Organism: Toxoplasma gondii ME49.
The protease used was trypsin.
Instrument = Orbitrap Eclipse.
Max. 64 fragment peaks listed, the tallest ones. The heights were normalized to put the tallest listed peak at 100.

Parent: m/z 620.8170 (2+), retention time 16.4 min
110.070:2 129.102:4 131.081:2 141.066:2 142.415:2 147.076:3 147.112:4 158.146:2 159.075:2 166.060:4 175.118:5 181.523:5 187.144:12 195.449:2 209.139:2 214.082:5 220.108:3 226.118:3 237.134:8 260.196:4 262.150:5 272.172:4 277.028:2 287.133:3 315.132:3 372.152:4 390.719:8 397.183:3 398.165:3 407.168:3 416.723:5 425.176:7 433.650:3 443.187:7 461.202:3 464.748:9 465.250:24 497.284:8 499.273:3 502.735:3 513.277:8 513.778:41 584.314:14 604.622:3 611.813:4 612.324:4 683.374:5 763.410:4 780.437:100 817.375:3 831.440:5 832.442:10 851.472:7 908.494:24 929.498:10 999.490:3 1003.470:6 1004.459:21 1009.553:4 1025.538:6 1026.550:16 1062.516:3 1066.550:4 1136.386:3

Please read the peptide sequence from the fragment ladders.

Precursor (2+) at m/z 620.8170: neutral mass 1239.619 Da.

y ions in order from the C-terminus, measured from water plus a proton (19.018):
y1 175.118: +156.100 = R
y2 272.172: +97.054 = P
y4 497.284: +225.112 = a gap, perhaps P + Q
y5 584.314: +87.030 = S
y6 683.374: +99.060 = V
y7 780.437: +97.063 = P
y8 851.472: +71.035 = A
y9 908.494: +57.022 = G
y10 1009.553: +101.059 = T
From the final y ion to the full peptide (MH+): 231.07 = a gap, perhaps A + C(+57.02)

Putting the steps together: <gap 231.07>TGAPVS<gap 225.112>PR. This is not a full sequence.

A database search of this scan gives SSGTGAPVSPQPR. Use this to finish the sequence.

SSG weighs 231.086, for the gap of 231.07.
PQ weighs 225.111, for the gap of 225.112.
The whole peptide comes to 1239.621 Da, against 1239.619 measured.

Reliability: 99%
Explained peaks:
175.118  y1
272.172  y2
497.284  y4
584.314  y5
683.374  y6
780.437  y7
390.719  y7^2
851.472  y8
908.494  y9
1009.553  y10
1066.550  y11
461.202  b6
763.410  y7-NH3
214.082  b3-H2O
315.132  b4-H2O
372.152  b5-H2O
443.187  b6-H2O
147.076  a2
611.813  precursor-H2O^2
131.081  GT-CO internal
141.066  GT-H2O internal
159.075  GT internal
226.118  PQ internal
287.133  GTGA internal